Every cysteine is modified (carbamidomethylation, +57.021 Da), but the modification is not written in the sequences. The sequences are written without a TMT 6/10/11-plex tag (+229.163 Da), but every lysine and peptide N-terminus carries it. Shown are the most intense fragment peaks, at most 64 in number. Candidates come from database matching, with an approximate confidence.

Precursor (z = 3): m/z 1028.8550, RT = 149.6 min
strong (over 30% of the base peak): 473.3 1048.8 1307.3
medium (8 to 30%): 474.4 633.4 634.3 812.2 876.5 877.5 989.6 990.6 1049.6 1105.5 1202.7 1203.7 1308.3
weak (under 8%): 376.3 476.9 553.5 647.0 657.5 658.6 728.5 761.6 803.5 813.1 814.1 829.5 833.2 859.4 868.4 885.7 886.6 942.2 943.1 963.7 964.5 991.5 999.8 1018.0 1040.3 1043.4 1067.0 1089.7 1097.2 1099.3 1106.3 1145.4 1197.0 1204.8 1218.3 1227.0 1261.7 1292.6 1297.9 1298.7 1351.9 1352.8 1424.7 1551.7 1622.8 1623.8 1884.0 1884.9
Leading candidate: QEGIATSDNFMQAFLNVLDQCPK (0.99)
Mods: only the fixed ones | Chemical formula: C129[13C]8H216N32[15N]2O42S2 | Calculated monoisotopic mass: 3083.5462 Da | Precursor error: -1.0 ppm | Bonds covered: 13 of 22 | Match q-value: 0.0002 | Taxon: Homo sapiens | Neutral mass: 3083.543 Da | Residues the ladder does not order: Q1-I4, S7-F10, M11-Q12, F14-L15, N16-V17
What each peak is:
m/z 1048.8: b(17)++
m/z 473.3: y(2)
m/z 812.2: b(13)++
m/z 633.4: y(3)
m/z 876.5: y(5)
m/z 989.6: y(6)
m/z 474.4: y(2) isotope
m/z 1105.5: b(18)++
m/z 634.3: y(3) isotope
m/z 1202.7: y(8)
m/z 877.5: y(5) isotope
m/z 1298.7: y(9)-NH3
m/z 657.5: b(4)
m/z 942.2: b(15)++
m/z 761.6: y(4)
m/z 728.5: b(5)
m/z 376.3: y(1)
m/z 829.5: b(6)
m/z 859.4: y(5)-NH3
m/z 1622.8: b(13)
m/z 1292.6: b(10)
m/z 1551.7: b(12)

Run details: Sampled organism(s): Homo sapiens. The digestion used trypsin. Note that the data were acquired on Orbitrap Fusion with CID fragmentation. The fragment scans are low resolution (about ±0.5 m/z).